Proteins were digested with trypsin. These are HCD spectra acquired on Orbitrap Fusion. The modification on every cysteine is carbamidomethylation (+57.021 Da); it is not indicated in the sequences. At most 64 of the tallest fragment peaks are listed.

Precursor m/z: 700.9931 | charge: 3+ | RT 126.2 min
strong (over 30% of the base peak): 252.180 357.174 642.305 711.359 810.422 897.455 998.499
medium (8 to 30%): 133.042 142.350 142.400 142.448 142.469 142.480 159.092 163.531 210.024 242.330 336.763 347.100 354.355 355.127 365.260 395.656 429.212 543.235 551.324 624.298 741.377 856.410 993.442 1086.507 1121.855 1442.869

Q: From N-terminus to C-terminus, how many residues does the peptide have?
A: 19 residues long.

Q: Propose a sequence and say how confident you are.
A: LDQADVVDCSTSVCGELPK[+8.0142]
Assignment confidence: very strong, 99%

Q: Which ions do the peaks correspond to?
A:
711.359 y6
252.180 y2
897.455 y8
642.305 b6
998.499 y9
810.422 y7
357.174 b3
347.100 internal-CGE
551.324 y5
741.377 b7
365.260 y3
543.235 b5
856.410 b8
624.298 b6-H2O
133.042 imm. C(cam)

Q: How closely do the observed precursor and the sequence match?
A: The error is -1.0 ppm, given a calculated m/z of 700.9938.

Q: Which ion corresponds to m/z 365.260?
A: The identity of the m/z 365.260 peak is y3: the last 3 residues (LPK), charge 1+.